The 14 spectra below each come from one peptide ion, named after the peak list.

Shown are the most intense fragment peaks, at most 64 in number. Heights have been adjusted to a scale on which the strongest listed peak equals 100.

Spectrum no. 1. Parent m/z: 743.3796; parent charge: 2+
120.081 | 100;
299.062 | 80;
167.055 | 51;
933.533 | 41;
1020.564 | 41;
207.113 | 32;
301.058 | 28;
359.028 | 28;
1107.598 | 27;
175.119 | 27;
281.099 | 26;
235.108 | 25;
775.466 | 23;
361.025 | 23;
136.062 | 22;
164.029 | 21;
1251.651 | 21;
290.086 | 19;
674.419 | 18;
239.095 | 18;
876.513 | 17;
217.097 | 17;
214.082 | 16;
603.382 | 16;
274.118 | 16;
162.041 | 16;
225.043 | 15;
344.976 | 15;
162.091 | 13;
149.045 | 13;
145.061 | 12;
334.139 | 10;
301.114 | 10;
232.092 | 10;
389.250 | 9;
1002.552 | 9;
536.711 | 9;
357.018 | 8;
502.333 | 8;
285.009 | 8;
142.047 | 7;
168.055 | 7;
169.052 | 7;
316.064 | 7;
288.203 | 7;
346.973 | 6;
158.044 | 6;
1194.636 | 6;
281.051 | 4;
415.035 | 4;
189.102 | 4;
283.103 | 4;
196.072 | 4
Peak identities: {"120.081": "imm F", "145.061": "int. SG", "175.119": "y1", "207.113": "a2", "214.082": "int. SGS-H2O", "217.097": "b2-H2O", "232.092": "int. SGS", "235.108": "b2", "274.118": "b3-H2O", "288.203": "y2", "389.250": "y3", "502.333": "y4", "603.382": "y5", "674.419": "y6", "775.466": "y7", "876.513": "y8", "933.533": "y9", "1002.552": "y10-H2O", "1020.564": "y10", "1107.598": "y11", "1194.636": "y12", "1251.651": "y13"}
Sequence: FSGSSSGTTATLTIR 0.99
Intensity explained: 50%

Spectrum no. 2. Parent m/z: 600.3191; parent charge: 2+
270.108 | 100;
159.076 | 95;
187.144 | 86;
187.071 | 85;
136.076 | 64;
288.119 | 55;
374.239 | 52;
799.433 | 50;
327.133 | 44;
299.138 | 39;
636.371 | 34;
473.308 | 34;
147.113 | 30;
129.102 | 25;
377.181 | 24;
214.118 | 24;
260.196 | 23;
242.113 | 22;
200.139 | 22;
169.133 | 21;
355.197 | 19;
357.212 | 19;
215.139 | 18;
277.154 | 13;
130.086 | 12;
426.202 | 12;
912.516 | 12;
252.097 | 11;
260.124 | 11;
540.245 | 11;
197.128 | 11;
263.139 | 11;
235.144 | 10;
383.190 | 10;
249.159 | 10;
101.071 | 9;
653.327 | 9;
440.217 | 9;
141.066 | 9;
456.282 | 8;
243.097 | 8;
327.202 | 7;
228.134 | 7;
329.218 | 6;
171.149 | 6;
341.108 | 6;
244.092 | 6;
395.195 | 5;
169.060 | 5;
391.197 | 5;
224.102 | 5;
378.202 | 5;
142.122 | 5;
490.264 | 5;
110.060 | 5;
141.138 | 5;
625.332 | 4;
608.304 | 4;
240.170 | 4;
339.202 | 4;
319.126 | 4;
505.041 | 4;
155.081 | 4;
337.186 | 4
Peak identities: {"129.102": "y1-H2O", "130.086": "y1-NH3", "136.076": "imm Y", "147.113": "y1", "159.076": "a2", "169.060": "b2-H2O", "187.071": "b2", "187.144": "int. TI-CO", "197.128": "int. TI-H2O", "200.139": "int. NL-CO", "214.118": "int. VN", "215.139": "int. TI", "228.134": "int. NL", "235.144": "int. YV-CO", "249.159": "int. IY-CO", "260.124": "a3", "260.196": "y2", "263.139": "int. YV", "270.108": "b3-H2O", "277.154": "int. IY", "288.119": "b3", "299.138": "int. YY-CO", "327.133": "int. YY", "327.202": "int. VNL", "357.212": "y3-NH3", "374.239": "y3", "377.181": "int. YVN", "378.202": "int. TIY", "383.190": "b4-H2O", "426.202": "int. YYV", "440.217": "int. IYY", "456.282": "y4-NH3", "473.308": "y4", "490.264": "int. YVNL", "540.245": "int. YYVN", "636.371": "y5", "799.433": "y6", "912.516": "y7"}
Sequence: DATIYYVNLK 0.99
Intensity explained: 85%

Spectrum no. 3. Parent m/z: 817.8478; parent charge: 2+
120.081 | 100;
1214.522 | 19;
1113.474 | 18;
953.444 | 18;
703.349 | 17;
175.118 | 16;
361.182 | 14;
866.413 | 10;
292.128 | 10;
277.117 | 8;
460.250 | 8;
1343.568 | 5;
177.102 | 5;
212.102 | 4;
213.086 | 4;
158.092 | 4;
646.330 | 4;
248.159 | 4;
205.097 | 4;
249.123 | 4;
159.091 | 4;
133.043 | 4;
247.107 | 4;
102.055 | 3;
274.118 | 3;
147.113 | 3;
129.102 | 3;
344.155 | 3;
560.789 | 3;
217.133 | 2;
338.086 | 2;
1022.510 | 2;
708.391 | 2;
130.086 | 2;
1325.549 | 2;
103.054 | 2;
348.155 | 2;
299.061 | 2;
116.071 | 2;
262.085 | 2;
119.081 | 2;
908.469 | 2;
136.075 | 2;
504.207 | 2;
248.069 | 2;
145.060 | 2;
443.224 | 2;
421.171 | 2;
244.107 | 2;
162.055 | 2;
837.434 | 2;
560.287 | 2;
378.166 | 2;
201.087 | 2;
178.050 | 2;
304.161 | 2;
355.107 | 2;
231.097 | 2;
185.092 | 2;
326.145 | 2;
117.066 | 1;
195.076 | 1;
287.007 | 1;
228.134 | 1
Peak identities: {"102.055": "imm E", "117.066": "a2", "120.081": "imm F", "133.043": "imm C(cam)", "136.075": "imm Y", "145.060": "b2", "158.092": "y1-NH3", "159.091": "imm W", "175.118": "y1", "177.102": "int. GF-CO", "205.097": "int. GF", "213.086": "int. ET-H2O", "231.097": "int. ET", "244.107": "int. GW", "248.069": "int. C(+57.02)S", "249.123": "int. FE-CO", "262.085": "int. TC(+57.02)", "274.118": "b3-H2O", "277.117": "int. FE", "292.128": "b3", "304.161": "y2", "344.155": "y3-NH3", "361.182": "y3", "378.166": "int. FET", "421.171": "b4", "443.224": "y4-NH3", "460.250": "y4", "504.207": "b5-H2O", "646.330": "y5", "703.349": "y6", "866.413": "y7", "953.444": "y8", "1113.474": "y9", "1214.522": "y10", "1325.549": "y11-H2O", "1343.568": "y11"}
Sequence: SGFETC(+57.02)SYGWVGER 0.99
Intensity explained: 83%

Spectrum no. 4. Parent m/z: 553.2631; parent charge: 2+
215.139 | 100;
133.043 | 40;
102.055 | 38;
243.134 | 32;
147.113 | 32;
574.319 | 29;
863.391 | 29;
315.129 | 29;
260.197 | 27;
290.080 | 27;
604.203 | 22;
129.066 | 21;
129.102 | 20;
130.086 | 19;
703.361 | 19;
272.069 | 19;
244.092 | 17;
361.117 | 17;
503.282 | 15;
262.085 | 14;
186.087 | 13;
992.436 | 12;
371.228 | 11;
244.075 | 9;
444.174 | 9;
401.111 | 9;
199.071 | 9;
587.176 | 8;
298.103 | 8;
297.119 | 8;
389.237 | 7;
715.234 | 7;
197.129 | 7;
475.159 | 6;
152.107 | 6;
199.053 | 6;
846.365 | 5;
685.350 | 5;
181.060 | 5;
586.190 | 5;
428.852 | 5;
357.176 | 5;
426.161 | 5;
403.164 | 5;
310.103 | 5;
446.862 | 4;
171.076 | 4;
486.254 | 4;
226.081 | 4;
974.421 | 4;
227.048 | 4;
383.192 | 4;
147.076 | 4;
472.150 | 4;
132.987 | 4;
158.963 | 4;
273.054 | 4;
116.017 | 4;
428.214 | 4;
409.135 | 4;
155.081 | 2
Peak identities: {"102.055": "imm E", "129.102": "y1-H2O", "130.086": "y1-NH3", "133.043": "imm C(cam)", "147.113": "y1", "186.087": "int. AN", "215.139": "a2", "226.081": "int. NE-H2O", "243.134": "b2", "244.092": "int. NE", "260.197": "y2", "262.085": "int. EC(+57.02)-CO", "272.069": "int. EC(+57.02)-H2O", "290.080": "int. EC(+57.02)", "297.119": "int. EAN-H2O", "315.129": "int. EAN", "357.176": "int. NEI", "361.117": "int. C(+57.02)EA", "371.228": "y3-H2O", "389.237": "y3", "403.164": "b3", "428.214": "int. ANEI", "444.174": "int. EANE", "475.159": "int. C(+57.02)EAN", "486.254": "y4-NH3", "503.282": "y4", "574.319": "y5", "685.350": "y6-H2O", "703.361": "y6", "846.365": "y7-NH3", "863.391": "y7", "974.421": "y8-H2O", "992.436": "y8"}
Sequence: LEC(+57.02)EANEIK 0.99
Intensity explained: 77%

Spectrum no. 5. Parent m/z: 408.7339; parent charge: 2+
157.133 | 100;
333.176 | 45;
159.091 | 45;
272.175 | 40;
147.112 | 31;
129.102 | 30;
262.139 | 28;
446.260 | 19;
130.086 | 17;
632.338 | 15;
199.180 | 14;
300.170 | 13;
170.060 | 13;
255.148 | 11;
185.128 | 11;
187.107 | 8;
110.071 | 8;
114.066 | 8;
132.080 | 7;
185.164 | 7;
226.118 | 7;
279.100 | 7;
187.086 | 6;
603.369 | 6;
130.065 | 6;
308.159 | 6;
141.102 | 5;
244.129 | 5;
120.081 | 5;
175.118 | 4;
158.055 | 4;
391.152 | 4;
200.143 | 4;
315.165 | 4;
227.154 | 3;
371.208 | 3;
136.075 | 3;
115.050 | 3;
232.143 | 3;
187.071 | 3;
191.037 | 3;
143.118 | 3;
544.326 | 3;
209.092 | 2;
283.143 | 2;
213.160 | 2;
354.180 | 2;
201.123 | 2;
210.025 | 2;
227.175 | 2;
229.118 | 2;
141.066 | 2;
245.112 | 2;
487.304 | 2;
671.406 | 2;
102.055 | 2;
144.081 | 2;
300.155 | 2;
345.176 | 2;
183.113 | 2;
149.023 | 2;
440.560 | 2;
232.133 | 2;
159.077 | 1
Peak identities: {"129.102": "y1-H2O", "130.086": "y1-NH3", "147.112": "y1", "157.133": "a2", "159.077": "int. AD-CO", "159.091": "imm W", "185.128": "b2", "187.071": "int. AD", "244.129": "y2-H2O", "245.112": "y2-NH3", "262.139": "y2", "272.175": "int. IW-CO", "300.155": "int. IAD", "300.170": "int. IW", "308.159": "y5-NH3++", "315.165": "y3-H2O", "333.176": "y3", "371.208": "b3", "446.260": "y4", "632.338": "y5"}
Sequence: AIWIADK 0.99
Intensity explained: 68%

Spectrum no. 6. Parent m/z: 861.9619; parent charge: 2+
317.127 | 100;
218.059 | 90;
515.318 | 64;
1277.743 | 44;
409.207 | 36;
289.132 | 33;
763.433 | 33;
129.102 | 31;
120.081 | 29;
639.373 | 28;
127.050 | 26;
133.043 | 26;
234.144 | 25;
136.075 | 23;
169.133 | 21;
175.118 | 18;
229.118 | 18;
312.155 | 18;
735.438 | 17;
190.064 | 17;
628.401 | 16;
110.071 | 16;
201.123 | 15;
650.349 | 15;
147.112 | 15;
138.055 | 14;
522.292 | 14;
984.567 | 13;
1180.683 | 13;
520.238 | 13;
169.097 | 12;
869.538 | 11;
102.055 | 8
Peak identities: {"102.055": "imm E", "129.102": "y1-H2O", "133.043": "a1", "147.112": "y1", "169.097": "int. PA", "190.064": "a2", "201.123": "int. LS", "218.059": "b2", "229.118": "int. VE", "234.144": "y2", "289.132": "a3", "312.155": "int. PVD", "317.127": "b3", "409.207": "int. PPVD", "515.318": "y5", "522.292": "int. PPVDI", "628.401": "y6", "639.373": "y12++", "650.349": "int. PPVDIQ", "869.538": "y8", "984.567": "y9", "1180.683": "y11", "1277.743": "y12"}
Sequence: C(+57.02)GVEPPVDIQLPALSK 0.99
Intensity explained: 76%

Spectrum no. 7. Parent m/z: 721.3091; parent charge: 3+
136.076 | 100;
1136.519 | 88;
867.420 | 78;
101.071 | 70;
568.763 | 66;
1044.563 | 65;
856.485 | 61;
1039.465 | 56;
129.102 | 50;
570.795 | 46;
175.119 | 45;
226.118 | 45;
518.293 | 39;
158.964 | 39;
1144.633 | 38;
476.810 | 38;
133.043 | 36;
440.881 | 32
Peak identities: {"133.043": "imm C(cam)", "136.076": "imm Y", "175.119": "y1", "518.293": "y4", "568.763": "y10++", "867.420": "y7", "1039.465": "y9", "1136.519": "y10"}
Sequence: EC(+57.02)KEYC(+57.02)GVPGDGYEELTR 0.90
Intensity explained: 51%

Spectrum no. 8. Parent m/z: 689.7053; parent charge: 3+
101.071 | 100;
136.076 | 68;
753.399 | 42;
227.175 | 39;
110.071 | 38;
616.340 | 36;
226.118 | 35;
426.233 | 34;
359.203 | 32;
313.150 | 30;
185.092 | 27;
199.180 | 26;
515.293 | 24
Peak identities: {"101.071": "imm Q", "110.071": "imm H", "136.076": "imm Y", "185.092": "b2", "199.180": "int. LL-CO", "226.118": "int. PQ", "227.175": "int. LL", "313.150": "b3", "359.203": "y3", "426.233": "b4", "515.293": "y5", "616.340": "y6", "753.399": "y7"}
Sequence: SPQLLIYNANSLHTGVPSR 0.90
Intensity explained: 100%

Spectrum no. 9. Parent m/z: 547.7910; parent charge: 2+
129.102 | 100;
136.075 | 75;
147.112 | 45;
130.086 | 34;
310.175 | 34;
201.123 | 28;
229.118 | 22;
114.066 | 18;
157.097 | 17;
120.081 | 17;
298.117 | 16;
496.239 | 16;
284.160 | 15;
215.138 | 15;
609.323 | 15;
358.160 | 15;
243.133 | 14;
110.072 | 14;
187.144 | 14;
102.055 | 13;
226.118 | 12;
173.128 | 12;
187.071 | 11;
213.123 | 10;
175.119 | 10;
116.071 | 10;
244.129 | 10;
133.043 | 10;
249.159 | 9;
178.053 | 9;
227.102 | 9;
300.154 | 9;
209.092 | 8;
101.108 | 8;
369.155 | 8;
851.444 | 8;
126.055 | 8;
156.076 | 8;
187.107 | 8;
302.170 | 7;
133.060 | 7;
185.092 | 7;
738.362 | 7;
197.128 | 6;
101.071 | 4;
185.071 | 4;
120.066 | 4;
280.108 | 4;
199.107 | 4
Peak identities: {"101.108": "a1", "102.055": "imm E", "129.102": "y1-H2O", "130.086": "y1-NH3", "136.075": "imm Y", "147.112": "y1", "226.118": "b2-H2O", "227.102": "b2-NH3", "244.129": "b2", "300.154": "int. EIG", "310.175": "y2", "358.160": "int. DLE", "496.239": "y4", "609.323": "y5", "738.362": "y6", "851.444": "y7"}
Sequence: KDLEIGEYK 0.99
Intensity explained: 53%

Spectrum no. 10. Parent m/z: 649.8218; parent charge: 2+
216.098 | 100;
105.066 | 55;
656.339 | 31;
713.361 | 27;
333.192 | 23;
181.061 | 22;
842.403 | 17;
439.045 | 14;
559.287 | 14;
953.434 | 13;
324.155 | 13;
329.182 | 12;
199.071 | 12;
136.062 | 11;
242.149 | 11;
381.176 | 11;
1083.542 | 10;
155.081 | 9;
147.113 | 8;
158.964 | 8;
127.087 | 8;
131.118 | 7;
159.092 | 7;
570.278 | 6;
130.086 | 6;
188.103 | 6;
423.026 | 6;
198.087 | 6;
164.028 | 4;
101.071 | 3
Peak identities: {"101.071": "imm Q", "127.087": "int. GP-CO", "130.086": "y1-NH3", "147.113": "y1", "155.081": "int. GP", "159.092": "imm W", "188.103": "a2", "198.087": "b2-H2O", "199.071": "b2-NH3", "216.098": "b2", "242.149": "int. QL", "324.155": "int. PPE", "329.182": "b3", "333.192": "y2", "381.176": "int. EGPP", "559.287": "y4", "656.339": "y5", "713.361": "y6", "842.403": "y7", "953.434": "y8-NH3", "1083.542": "y9"}
Sequence: SQLQEGPPEWK 0.99
Intensity explained: 72%

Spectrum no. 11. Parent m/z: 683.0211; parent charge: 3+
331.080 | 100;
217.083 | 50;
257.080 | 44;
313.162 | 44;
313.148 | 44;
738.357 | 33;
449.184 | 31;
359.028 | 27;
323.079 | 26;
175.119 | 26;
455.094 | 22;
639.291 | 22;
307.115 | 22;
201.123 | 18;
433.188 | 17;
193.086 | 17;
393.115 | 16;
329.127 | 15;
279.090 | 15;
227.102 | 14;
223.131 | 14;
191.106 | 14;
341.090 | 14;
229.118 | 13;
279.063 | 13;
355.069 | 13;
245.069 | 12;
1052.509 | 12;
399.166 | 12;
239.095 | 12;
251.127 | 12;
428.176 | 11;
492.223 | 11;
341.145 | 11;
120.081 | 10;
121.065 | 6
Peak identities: {"120.081": "imm F", "175.119": "y1", "201.123": "a2", "229.118": "b2", "492.223": "y4", "639.291": "y5", "738.357": "y6", "1052.509": "y9"}
Sequence: EVALSVGIPENSIVFMADR 0.90
Intensity explained: 18%

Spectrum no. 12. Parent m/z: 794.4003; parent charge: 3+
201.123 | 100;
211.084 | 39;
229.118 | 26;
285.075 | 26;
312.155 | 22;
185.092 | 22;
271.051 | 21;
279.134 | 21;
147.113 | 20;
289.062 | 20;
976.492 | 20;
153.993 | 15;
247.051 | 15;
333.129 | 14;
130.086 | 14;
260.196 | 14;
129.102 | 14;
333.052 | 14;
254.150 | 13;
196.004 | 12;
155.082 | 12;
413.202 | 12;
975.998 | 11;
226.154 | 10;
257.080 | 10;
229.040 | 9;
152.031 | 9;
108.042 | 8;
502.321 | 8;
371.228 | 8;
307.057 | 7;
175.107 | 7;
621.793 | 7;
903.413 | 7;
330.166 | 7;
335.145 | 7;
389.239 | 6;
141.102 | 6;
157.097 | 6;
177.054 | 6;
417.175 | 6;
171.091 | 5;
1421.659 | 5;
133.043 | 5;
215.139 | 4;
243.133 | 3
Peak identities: {"129.102": "y1-H2O", "130.086": "y1-NH3", "133.043": "imm C(cam)", "147.113": "y1", "201.123": "a2", "229.118": "b2", "260.196": "y2", "312.155": "b3-H2O", "330.166": "b3", "371.228": "y3-H2O", "389.239": "y3", "413.202": "b4-H2O", "502.321": "y4", "975.998": "y16++", "976.492": "y16++ isotope"}
Sequence: DLTTPYIRDEELSC(+57.02)SVLELK 0.90
Intensity explained: 44%

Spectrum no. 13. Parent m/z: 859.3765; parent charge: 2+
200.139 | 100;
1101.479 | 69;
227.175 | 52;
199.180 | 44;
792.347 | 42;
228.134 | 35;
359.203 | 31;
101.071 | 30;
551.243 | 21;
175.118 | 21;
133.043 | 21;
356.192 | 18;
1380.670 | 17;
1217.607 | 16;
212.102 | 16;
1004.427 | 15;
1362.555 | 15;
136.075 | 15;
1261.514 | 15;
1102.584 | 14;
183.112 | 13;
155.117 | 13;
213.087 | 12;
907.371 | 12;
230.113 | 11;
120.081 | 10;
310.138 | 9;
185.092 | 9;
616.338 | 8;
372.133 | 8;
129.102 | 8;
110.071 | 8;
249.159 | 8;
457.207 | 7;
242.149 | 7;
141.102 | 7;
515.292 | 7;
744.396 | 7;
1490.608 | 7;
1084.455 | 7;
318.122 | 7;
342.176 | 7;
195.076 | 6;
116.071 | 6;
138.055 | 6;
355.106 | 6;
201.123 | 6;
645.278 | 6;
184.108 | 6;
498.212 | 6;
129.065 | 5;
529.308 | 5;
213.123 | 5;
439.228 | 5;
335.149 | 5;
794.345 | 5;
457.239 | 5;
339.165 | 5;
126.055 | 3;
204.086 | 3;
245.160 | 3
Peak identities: {"101.071": "imm Q", "120.081": "imm F", "133.043": "imm C(cam)", "136.075": "imm Y", "175.118": "y1", "185.092": "int. PD-CO", "200.139": "a2", "212.102": "int. QT-H2O", "213.087": "int. PD", "228.134": "b2", "230.113": "int. QT", "242.149": "int. IQ", "310.138": "int. PPD", "318.122": "y2-NH3", "335.149": "y2", "339.165": "b3-NH3", "356.192": "b3", "439.228": "b4-H2O", "457.207": "int. PPDF", "457.239": "b4", "498.212": "y3", "551.243": "y8++", "645.278": "y4", "792.347": "y5", "794.345": "b7-NH3", "907.371": "y6", "1004.427": "y7", "1084.455": "y8-NH3", "1101.479": "y8", "1261.514": "y9", "1362.555": "y10", "1490.608": "y11"}
Sequence: NIQTC(+57.02)PPDFFYC(+57.02)R 0.99
Intensity explained: 63%

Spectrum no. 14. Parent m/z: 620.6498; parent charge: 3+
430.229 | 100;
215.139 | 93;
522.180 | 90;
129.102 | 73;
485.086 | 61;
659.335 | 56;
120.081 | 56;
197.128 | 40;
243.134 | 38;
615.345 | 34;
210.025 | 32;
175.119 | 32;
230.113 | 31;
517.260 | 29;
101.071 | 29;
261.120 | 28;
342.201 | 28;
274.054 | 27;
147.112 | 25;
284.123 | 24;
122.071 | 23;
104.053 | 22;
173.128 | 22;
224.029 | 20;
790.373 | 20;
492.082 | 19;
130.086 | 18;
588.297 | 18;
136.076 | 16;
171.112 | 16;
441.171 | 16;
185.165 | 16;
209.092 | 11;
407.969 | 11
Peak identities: {"101.071": "imm Q", "104.053": "imm M", "129.102": "y1-H2O", "130.086": "y1-NH3", "147.112": "y1", "215.139": "a2", "230.113": "int. AAS", "243.134": "b2", "284.123": "int. PGE", "342.201": "b3", "430.229": "y4", "517.260": "y5", "588.297": "y6", "659.335": "y7", "790.373": "y8"}
Sequence: EIVLTQSPTTMAASPGEK 0.90
Intensity explained: 51%

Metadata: The sample comes from Rattus norvegicus. Scent marks, urine or clitoral gland extracts diluted in 25 mM ammonium bicarbonate, in-solution trypsin digestion; nanoLC C18 (50 cm) 3-40% acetonitrile gradient, Q Exactive or Q Exactive HF, DDA top-10 HCD, label-free quantification. Digestion was done with trypsin.